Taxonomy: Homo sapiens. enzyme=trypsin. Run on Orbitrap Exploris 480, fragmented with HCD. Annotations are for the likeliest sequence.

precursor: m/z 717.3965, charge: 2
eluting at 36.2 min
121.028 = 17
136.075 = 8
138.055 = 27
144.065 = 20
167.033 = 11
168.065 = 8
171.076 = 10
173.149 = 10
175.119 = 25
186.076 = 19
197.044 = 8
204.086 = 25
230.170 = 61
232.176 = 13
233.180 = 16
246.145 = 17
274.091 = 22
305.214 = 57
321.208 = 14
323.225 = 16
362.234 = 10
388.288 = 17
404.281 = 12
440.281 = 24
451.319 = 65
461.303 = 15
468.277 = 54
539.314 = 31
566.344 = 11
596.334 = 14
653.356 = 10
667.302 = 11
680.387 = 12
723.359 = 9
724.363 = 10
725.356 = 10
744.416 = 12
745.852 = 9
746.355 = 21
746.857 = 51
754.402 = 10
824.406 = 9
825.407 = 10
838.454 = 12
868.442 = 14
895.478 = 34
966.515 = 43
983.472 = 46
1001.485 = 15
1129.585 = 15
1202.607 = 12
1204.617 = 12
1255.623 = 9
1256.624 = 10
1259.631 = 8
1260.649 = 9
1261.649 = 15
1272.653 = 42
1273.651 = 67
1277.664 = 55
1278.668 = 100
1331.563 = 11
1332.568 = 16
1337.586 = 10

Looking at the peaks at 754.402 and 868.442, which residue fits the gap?
The gap is 114.040, which matches asparagine (N), residue mass 114.043.

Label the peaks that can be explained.
  136.075 imm Y
  305.214 cleaved tag
  440.281 a1
  451.319 y1
  468.277 b1
  539.314 b2
  566.344 y2
  596.334 b3
  653.356 b4
  680.387 y3
  754.402 b5
  838.454 y5
  868.442 b6
  895.478 y6
  966.515 y7
  983.472 b7

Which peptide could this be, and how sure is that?
[+304.2071]-YAGGTNDK[+304.2071]
How sure: very strong
Other possibilities: -

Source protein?
Heme-binding protein 1 (HEBP1, Q9NRV9), residues 65 to 72.